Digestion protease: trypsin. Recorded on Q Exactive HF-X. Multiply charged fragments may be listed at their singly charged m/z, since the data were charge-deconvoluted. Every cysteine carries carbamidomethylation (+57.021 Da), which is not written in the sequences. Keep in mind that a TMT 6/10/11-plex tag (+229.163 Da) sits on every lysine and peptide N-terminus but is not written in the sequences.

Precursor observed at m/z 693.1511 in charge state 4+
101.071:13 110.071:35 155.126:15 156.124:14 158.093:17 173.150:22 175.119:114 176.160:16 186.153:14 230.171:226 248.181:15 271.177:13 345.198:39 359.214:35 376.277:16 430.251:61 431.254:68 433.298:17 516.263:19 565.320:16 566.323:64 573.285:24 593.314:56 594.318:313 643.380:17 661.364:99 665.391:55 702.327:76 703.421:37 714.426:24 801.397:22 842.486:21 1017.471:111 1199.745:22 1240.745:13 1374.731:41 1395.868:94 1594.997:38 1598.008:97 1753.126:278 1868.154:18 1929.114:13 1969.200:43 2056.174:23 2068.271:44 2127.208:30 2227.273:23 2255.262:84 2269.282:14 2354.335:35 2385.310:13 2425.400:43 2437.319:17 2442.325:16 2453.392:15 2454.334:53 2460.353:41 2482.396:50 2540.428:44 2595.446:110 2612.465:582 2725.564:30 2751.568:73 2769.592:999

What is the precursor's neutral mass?
2768.575 Da = 4 × (m/z − 1.00728).

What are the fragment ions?
175.12 y1 | 714.43 y6 | 842.49 y7 | 1199.75 y8 | 1395.87 y10 | 1753.13 y11 | 1868.15 y12 | 1969.20 y13 | 2068.27 y14 | 2425.40 y18 | 345.20 b1 | 516.26 b3 | 573.29 b4 | 702.33 b5 | 801.40 b6 | 1017.47 b8 | 1374.73 b9 | 2056.17 b13 | 2127.21 b14 | 2255.26 b15 | 2354.34 b16 | 2482.40 b17 | 158.09 y1-NH3 | 271.18 y2-NH3 | 2227.27 a15 | 2769.59 precursor | 101.07 Q immonium | 230.17 whole tag

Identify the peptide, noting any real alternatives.
DGNGEVTDKPVKQAQVQIR
P(correct): 0.99
Competing matches: none

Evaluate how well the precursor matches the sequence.
Using the theoretical m/z of 693.1511, one obtains an error of 0.0 ppm.

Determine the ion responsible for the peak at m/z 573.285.
The annotation at m/z 573.285 is b4, which stands for the first 4 residues (DGNG), charge 1+.

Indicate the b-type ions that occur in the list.
b1, b3, b4, b5, b6, b8, b9, b13, b14, b15, b16 and b17.

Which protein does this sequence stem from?
Desmoglein-2 (DSG2, Q14126), residues 243 to 261.